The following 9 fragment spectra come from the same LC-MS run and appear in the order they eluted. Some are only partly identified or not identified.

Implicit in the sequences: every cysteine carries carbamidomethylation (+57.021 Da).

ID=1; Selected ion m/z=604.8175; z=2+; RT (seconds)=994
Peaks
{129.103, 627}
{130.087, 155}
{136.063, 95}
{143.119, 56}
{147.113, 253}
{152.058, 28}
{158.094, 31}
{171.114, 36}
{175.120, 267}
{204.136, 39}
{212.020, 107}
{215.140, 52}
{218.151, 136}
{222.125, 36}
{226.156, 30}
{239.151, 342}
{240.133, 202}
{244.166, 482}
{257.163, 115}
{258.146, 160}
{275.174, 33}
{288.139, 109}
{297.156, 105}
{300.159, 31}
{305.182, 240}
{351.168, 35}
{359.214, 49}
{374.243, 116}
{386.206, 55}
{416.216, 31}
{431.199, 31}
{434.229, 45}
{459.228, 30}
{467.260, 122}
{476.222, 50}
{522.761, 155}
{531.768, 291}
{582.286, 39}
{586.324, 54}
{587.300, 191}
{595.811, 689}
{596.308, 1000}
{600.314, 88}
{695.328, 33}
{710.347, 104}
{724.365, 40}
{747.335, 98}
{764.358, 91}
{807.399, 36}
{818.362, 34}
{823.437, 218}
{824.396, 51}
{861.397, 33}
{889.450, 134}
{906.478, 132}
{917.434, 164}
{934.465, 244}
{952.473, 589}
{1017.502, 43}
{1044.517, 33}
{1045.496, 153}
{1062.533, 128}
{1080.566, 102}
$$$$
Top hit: no peptide assigned

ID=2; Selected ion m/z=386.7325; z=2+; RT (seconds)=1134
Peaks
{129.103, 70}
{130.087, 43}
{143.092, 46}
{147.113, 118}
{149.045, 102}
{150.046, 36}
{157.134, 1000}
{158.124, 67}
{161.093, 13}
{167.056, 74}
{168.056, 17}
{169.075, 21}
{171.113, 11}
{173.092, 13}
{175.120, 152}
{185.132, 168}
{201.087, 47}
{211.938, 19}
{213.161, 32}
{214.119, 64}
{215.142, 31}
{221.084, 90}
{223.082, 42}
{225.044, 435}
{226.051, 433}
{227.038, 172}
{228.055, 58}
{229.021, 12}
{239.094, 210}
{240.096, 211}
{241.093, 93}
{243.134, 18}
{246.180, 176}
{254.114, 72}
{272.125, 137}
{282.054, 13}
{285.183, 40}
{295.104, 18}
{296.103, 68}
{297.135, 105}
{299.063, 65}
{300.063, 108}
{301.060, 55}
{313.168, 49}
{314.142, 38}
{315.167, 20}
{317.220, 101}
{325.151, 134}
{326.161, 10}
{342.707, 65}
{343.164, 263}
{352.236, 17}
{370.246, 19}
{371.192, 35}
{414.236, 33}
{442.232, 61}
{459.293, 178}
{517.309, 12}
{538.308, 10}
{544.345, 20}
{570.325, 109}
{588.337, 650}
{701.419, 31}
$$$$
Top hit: AIEAAAVK
ID confidence: very likely, 95%
Calculated monoisotopic mass: 771.4491 Da
Intensity explained: 46%
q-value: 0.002
From protein: Ribose-5-phosphate isomerase A (rpiA, Q57DB9)
Peak identities: 157.134 [a2], 588.337 [y6], 343.164 [EAAA internal], 459.293 [y5], 246.180 [y2], 272.125 [EAA internal], 147.113 [y1], 570.325 [y6-18], 317.220 [y3], 254.114 [EAA-18 internal], 129.103 [y1-18], 214.119 [AAA internal], 130.087 [y1-17], 701.419 [y7], 370.246 [y4-18]

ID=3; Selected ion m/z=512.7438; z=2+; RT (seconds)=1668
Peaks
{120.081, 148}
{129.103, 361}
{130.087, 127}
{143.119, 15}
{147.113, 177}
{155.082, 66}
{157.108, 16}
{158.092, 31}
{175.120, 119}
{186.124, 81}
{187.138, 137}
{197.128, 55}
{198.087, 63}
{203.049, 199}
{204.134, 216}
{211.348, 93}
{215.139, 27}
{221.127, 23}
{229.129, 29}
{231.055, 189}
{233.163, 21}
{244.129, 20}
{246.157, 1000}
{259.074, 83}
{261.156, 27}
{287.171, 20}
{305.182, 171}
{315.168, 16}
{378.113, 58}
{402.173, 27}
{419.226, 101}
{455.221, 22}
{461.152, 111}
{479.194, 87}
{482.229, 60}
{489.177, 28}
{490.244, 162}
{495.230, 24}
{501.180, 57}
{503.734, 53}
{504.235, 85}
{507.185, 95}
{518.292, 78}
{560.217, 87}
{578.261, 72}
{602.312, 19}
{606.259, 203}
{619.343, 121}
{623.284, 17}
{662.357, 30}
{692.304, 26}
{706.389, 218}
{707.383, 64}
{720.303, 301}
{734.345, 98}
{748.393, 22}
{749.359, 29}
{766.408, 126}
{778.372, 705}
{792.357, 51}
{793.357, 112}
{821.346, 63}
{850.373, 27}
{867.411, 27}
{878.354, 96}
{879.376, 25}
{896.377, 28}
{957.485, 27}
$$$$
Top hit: unassigned

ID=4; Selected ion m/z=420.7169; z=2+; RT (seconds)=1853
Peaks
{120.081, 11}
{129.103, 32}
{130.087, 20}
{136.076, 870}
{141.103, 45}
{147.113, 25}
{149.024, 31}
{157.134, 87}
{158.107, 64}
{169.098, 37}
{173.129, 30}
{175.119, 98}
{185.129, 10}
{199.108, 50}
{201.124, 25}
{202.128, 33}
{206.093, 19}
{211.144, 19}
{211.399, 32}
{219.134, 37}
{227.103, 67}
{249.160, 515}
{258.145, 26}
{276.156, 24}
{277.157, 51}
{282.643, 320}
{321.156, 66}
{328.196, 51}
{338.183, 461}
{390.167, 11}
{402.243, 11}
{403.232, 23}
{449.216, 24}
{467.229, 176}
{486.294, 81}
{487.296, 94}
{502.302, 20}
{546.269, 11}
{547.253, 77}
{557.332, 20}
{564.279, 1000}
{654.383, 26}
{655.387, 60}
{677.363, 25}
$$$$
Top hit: unknown

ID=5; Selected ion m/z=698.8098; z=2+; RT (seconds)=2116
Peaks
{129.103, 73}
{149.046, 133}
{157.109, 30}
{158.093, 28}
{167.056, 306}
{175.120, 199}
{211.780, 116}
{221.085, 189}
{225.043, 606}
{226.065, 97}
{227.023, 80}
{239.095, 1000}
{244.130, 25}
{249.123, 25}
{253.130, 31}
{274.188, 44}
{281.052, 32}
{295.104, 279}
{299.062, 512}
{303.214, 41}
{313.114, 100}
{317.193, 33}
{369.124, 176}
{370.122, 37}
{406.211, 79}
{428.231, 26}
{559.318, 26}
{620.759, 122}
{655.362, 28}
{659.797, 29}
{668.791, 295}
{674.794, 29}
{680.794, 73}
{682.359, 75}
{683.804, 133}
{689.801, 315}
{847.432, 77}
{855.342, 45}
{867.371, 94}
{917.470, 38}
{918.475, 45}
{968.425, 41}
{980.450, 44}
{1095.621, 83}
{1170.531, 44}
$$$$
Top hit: none found

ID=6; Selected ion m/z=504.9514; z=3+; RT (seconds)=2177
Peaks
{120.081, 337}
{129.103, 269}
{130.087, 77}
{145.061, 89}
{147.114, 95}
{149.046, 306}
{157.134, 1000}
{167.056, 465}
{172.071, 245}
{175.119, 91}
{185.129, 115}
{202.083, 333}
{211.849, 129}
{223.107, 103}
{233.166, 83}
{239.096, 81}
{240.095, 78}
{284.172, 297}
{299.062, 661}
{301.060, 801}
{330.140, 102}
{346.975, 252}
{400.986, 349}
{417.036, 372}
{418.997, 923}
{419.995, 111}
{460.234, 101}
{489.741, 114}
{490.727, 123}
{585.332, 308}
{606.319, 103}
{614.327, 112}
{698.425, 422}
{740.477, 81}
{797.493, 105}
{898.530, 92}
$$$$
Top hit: ALSGGAGTTVLTTVHK
ID confidence: very likely, 90%
Calculated monoisotopic mass: 1511.8308 Da
Intensity explained: 33%
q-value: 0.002
From protein: Type I restriction enzyme endonuclease subunit (hsdR, Q578W6)
Peak identities: 157.134 [a2], 698.425 [y6], 202.083 [SGG internal], 585.332 [y5], 284.172 [y2], 129.103 [y1-18], 185.129 [b2], 797.493 [y7], 147.114 [y1], 898.530 [y8], 130.087 [y1-17]

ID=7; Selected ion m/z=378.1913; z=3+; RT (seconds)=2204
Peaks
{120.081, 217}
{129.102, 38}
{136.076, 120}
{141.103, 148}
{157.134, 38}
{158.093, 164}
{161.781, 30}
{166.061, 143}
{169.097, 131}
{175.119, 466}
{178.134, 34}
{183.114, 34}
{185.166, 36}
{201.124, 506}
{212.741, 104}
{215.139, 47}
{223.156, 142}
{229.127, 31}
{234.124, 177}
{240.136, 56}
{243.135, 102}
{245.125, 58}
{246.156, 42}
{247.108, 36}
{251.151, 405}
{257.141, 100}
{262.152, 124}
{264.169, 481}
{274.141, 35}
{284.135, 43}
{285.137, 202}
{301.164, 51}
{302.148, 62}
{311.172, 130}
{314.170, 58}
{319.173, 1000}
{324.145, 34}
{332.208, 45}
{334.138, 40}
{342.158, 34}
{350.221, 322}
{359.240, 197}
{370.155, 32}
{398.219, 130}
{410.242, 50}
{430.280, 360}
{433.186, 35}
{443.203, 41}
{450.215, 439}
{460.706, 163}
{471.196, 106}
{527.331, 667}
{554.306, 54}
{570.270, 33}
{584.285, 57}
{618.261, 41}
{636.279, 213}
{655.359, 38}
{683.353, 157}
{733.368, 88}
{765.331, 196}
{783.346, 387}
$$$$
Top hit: unassigned

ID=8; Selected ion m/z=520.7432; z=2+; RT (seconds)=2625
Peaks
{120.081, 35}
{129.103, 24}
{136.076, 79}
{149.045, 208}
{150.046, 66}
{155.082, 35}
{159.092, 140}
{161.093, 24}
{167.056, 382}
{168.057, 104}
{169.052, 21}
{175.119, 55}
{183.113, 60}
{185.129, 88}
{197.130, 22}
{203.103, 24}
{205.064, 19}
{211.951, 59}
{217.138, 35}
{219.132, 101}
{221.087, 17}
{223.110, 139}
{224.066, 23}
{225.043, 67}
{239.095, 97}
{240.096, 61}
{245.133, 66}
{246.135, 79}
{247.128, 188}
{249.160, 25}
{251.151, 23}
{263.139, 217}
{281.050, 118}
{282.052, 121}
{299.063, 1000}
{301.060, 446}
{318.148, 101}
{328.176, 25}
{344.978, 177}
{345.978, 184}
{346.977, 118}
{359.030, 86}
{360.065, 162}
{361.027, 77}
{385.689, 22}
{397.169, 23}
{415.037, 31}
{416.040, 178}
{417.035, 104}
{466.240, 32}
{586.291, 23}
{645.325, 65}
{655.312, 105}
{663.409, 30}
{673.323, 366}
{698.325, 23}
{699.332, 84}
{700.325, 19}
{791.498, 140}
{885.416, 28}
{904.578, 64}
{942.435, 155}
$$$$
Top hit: none found

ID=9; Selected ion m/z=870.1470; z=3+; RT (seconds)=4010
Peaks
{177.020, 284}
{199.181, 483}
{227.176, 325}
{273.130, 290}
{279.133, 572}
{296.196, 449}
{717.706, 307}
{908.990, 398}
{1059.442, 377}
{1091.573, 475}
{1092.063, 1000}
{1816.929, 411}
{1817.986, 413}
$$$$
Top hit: ILSLPMHPYLSEADQDKIIGVIR
ID confidence: toss-up, 60%
Peak identities: 199.181 [a2], 1091.573 [y19^2], 296.196 [b3-18], 908.990 [y16^2], 227.176 [b2]

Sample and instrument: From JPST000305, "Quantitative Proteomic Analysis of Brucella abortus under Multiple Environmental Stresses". Sample: Brucella abortus. Experimental condition: strain: 104-M; material: cells. Proteins were subjected to digestion with trypsin. The data come from Q Exactive.